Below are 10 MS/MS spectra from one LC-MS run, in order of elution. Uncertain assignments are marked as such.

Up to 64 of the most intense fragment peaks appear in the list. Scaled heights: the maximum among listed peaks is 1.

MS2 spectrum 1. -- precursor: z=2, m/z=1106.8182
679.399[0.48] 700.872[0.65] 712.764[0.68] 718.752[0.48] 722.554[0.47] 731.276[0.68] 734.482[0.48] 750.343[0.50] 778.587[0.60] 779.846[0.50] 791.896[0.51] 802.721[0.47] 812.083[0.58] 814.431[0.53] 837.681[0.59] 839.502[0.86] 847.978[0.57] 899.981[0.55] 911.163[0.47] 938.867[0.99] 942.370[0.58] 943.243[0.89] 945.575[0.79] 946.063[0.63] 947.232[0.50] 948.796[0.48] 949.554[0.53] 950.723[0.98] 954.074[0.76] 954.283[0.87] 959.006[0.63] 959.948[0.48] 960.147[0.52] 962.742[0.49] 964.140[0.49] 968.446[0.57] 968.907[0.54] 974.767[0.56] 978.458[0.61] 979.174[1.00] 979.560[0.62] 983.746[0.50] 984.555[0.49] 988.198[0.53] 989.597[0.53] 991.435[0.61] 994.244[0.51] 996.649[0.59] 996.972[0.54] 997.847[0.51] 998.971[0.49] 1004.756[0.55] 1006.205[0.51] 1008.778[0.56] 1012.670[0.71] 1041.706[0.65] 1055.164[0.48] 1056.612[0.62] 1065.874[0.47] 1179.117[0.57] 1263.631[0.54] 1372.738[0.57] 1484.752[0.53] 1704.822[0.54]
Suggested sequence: none found
Precursor neutral mass: 2211.622 Da

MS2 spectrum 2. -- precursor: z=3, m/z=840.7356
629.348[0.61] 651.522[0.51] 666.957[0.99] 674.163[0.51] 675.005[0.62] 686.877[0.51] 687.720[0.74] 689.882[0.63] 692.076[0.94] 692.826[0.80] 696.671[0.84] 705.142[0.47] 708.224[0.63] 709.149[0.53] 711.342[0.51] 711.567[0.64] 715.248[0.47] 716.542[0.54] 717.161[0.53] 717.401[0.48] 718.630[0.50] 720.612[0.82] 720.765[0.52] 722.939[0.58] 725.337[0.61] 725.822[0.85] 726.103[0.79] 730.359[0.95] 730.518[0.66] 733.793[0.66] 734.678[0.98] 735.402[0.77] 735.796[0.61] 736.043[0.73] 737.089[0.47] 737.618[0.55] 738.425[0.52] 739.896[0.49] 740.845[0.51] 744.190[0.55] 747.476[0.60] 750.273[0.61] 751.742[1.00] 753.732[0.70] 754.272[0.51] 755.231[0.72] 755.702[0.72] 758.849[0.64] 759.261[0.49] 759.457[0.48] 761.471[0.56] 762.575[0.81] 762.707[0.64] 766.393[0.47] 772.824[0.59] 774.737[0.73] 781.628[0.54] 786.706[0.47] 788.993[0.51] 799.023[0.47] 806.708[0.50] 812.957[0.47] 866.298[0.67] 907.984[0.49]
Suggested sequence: no peptide assigned
Precursor neutral mass: 2519.185 Da

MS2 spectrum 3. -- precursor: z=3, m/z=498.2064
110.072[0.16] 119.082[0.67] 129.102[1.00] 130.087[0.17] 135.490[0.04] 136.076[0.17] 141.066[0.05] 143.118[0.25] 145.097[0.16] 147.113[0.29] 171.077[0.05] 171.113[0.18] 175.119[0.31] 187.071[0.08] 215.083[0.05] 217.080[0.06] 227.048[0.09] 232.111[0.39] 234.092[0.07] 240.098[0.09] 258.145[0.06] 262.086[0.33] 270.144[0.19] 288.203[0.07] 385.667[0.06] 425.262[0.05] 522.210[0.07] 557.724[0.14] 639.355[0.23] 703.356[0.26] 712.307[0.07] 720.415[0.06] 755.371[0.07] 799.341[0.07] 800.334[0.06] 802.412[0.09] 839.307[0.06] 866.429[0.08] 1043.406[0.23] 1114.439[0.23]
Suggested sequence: no peptide assigned
Precursor neutral mass: 1491.597 Da

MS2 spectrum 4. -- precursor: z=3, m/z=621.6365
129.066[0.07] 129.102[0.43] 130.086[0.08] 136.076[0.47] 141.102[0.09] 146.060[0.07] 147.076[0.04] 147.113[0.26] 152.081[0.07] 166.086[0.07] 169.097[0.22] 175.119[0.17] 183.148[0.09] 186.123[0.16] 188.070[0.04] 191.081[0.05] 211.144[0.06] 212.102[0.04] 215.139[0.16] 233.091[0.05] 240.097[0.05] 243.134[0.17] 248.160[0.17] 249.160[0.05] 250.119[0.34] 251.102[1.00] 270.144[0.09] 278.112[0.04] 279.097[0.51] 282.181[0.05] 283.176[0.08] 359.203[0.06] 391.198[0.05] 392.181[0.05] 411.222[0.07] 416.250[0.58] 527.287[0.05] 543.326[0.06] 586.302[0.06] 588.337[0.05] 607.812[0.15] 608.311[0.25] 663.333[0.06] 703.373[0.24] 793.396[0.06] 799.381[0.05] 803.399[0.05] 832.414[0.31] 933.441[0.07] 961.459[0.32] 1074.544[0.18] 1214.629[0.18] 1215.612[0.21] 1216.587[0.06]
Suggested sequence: unidentified
Precursor neutral mass: 1861.888 Da

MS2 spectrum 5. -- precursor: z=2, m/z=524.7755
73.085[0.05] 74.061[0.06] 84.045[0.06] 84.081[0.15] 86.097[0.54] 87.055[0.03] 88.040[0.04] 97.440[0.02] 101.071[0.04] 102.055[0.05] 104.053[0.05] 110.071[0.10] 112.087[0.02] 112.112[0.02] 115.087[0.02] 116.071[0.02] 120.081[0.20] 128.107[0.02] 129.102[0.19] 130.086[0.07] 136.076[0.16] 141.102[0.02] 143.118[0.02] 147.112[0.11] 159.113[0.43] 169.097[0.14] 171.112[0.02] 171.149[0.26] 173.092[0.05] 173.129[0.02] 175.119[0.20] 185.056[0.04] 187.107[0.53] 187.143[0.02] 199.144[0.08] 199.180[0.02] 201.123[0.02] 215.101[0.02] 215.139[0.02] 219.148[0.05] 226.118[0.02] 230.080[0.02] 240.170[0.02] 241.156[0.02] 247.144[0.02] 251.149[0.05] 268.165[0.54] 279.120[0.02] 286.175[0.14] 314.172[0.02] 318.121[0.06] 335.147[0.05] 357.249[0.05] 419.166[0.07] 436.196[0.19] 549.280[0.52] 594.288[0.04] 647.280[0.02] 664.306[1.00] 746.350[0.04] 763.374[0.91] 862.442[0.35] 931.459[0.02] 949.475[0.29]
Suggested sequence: unknown
Precursor neutral mass: 1047.536 Da

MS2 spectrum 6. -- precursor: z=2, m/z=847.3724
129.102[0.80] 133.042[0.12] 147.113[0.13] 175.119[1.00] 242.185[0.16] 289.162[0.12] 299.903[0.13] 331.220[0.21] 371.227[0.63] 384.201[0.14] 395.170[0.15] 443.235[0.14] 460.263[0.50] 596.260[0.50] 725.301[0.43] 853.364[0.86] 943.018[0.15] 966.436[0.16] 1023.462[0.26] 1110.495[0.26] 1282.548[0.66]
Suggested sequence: not identified
Precursor neutral mass: 1692.730 Da

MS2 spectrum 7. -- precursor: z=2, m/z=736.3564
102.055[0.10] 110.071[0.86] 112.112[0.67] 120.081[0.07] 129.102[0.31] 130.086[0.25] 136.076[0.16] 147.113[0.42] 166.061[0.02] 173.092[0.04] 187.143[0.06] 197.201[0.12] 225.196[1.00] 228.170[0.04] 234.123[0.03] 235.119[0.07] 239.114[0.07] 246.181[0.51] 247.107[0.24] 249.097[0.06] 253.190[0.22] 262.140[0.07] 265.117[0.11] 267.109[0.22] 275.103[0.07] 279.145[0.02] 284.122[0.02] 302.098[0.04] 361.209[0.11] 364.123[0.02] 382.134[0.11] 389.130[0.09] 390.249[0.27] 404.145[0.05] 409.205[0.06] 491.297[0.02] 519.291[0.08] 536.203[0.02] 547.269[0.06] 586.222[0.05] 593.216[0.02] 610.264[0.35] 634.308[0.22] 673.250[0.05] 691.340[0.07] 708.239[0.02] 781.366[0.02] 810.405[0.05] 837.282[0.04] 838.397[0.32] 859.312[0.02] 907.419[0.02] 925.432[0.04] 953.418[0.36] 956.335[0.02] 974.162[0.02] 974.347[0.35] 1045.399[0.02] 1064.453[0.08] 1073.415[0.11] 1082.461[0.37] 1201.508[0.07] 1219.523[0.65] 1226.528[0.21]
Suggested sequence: not identified
Precursor neutral mass: 1470.698 Da

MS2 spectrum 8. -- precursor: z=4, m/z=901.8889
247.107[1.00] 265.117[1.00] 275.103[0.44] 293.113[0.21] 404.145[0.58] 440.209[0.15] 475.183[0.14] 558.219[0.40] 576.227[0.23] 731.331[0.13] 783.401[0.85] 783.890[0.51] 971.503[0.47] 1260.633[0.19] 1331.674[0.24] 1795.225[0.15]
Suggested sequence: not identified
Precursor neutral mass: 3603.526 Da

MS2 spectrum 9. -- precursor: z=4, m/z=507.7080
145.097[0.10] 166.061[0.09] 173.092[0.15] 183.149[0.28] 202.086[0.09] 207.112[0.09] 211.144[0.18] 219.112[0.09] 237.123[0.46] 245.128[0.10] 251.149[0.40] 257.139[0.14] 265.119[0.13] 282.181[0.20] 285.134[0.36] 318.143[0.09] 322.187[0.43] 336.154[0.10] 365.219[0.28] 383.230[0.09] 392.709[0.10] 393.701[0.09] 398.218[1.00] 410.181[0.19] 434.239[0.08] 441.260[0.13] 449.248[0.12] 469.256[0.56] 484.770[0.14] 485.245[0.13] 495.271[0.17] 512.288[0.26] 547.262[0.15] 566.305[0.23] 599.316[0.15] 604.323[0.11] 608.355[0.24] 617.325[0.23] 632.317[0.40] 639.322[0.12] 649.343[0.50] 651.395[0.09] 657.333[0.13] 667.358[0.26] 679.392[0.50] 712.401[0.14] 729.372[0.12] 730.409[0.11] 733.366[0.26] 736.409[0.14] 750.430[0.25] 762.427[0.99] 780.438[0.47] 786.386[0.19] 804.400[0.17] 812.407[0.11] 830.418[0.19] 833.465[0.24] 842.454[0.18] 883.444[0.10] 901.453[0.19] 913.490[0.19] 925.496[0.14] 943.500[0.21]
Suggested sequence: unidentified
Precursor neutral mass: 2026.803 Da

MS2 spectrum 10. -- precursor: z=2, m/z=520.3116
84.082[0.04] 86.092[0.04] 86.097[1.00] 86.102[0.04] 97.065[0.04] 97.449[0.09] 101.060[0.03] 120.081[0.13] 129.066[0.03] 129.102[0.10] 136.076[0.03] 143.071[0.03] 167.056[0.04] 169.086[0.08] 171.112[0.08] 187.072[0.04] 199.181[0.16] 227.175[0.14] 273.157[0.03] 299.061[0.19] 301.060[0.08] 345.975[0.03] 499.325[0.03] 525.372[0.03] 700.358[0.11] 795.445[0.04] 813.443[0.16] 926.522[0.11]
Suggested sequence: no peptide assigned
Precursor neutral mass: 1038.609 Da

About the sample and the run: Species of origin: Mus musculus. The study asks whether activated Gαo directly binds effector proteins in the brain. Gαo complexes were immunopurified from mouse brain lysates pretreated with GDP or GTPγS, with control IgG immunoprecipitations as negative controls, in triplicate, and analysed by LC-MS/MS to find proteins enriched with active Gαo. Conditions of this sample: material: whole brain lysate immunoprecipitate; treatment: anti-Gαo IP, GTPγS; dose: 100 µM nucleotide; extract: gel plug in-gel tryptic digest. For digestion, trypsin was used. The measurements were made on Q Exactive Plus.